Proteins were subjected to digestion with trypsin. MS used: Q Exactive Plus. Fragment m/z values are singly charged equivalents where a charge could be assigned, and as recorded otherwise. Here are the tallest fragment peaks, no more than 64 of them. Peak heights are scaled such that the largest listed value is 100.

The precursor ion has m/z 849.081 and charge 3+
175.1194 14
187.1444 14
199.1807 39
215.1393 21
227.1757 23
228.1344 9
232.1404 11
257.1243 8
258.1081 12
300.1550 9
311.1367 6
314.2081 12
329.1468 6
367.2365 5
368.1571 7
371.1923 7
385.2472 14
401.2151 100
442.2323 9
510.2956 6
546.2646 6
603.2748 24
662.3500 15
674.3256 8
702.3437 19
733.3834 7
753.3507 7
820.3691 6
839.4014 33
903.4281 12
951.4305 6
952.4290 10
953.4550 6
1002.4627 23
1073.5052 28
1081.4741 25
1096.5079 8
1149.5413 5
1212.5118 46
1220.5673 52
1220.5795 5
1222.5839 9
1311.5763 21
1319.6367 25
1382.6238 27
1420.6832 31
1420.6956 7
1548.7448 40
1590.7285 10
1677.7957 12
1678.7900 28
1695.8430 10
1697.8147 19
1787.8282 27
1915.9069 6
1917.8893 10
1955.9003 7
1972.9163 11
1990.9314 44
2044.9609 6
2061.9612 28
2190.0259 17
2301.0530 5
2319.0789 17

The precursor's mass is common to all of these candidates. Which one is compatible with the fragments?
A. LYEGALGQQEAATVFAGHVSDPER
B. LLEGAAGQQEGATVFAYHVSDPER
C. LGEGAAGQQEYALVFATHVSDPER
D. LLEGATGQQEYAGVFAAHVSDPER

Candidate B, LLEGAAGQQEGATVFAYHVSDPER. The number of matched b and y ions is 5 for A, 18 for B, 6 for C and 9 for D.

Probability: 99%
Explained peaks: 401.2151 y3+, 1220.5673 y10+, 1990.9314 y18+, 1548.7448 y14+, 199.1807 a2+, 839.4014 y7+, 1420.6832 y12+, 1073.5052 y9+, 2061.9612 y19+, 1787.8282 y16-H2O+, 1319.6367 y11+, 603.2748 y5+, 1002.4627 y8+, 227.1757 b2+, 702.3437 y6+, 2190.0259 y21+, 2319.0789 y22+, 175.1194 y1+, 1677.7957 y15+, 258.1081 int. QE, 903.4281 y16++, 1972.9163 y18-H2O+, 300.1550 int. LEG, 257.1243 int. QQ, 371.1923 int. LEGA, 329.1468 int. EGAA, 1915.9069 y17-H2O+, 2301.0530 y22-H2O+